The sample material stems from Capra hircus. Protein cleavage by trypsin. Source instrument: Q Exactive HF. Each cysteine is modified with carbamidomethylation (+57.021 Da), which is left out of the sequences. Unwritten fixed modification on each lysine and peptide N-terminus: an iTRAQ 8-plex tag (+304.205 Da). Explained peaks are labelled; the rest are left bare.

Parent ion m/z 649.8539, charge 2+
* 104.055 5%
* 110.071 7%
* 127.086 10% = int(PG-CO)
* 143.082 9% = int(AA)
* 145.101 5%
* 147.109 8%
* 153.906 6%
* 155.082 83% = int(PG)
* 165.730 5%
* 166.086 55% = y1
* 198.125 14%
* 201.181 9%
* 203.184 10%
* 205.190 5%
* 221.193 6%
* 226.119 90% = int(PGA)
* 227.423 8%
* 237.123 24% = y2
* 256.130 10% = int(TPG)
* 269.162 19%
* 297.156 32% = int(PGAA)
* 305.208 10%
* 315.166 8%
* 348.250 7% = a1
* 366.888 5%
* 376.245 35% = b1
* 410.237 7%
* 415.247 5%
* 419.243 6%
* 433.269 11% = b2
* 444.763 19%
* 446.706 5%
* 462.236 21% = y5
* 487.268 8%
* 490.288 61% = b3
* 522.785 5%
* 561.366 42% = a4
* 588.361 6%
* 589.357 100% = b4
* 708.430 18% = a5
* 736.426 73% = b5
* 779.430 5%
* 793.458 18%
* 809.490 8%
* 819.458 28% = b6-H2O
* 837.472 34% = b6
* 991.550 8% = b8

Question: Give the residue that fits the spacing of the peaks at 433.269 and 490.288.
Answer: The interval measures 57.019 and matches glycine (G), residue mass 57.021.

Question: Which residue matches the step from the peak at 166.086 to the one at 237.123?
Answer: Gap: 71.037 | Match: alanine (A) | Residue mass: 71.037

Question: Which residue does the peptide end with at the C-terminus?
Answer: Phenylalanine (F).

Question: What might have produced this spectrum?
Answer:
- AGGVFTPGAAF [99%]